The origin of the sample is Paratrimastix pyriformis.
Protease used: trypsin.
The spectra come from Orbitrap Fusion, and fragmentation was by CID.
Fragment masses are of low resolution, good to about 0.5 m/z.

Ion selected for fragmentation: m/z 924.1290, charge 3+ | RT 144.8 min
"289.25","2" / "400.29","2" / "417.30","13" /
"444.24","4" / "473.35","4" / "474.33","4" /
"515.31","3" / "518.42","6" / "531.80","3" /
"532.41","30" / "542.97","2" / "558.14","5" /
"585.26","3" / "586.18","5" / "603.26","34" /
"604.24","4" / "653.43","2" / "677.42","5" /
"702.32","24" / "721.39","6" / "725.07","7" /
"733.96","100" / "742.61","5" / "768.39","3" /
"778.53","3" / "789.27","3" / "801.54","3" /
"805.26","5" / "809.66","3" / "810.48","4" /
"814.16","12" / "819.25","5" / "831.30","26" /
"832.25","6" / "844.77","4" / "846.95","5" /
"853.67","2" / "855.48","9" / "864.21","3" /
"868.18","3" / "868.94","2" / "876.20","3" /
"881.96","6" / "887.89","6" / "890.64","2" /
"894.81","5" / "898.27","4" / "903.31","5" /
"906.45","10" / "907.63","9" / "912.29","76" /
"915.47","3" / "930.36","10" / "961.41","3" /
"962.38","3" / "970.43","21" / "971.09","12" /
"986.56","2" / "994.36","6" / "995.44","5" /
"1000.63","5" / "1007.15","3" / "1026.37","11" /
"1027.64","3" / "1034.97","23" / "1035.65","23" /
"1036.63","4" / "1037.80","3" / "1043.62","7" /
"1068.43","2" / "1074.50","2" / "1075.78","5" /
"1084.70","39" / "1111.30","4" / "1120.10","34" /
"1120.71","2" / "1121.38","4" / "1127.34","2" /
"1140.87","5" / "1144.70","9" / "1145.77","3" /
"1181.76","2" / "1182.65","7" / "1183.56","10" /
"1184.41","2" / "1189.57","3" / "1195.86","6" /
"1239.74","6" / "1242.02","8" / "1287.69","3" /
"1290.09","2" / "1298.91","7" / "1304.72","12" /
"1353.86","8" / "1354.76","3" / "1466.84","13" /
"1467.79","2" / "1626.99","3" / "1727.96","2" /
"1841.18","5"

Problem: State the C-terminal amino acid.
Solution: Arginine, R.

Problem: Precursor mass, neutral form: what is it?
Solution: That works out to 2769.365 Da: (m/z − 1.00728) × 3.

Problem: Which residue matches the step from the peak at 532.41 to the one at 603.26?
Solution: It works out to 70.85, which fits alanine (A) (residue mass 71.04).

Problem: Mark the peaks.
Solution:
289.25  y2
417.30  y3
532.41  y4
603.26  y5
702.32  y6
831.30  y7
930.36  y8
1043.62  y9
1144.70  y10
1304.72  y11
444.24  b2
721.39  b4
778.53  b5
906.45  b6
1035.65  b7
1182.65  b8
1239.74  b9
1353.86  b10
1466.84  b11
733.96  b11++
1626.99  b12
814.16  b12++
1727.96  b13
1841.18  b14
970.43  b15++
1034.97  b16++
1084.70  b17++
1120.10  b18++
1242.02  b20++
400.29  y3-NH3
515.31  y4-NH3
855.48  b13-H2O++
912.29  b14-H2O++
1026.37  b16-H2O++
604.24  y5 isotope
832.25  y7 isotope
1036.63  b7 isotope
1145.77  y10 isotope
1354.76  b10 isotope
1467.79  b11 isotope

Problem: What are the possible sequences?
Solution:
* (tmt)-TLNYGQEFGNLC(cam)TIVEVADQNR, probability 0.99

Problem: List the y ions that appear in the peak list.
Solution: y2, y3, y4, y5, y6, y7, y8, y9, y10 and y11.

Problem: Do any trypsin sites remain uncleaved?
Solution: It has none.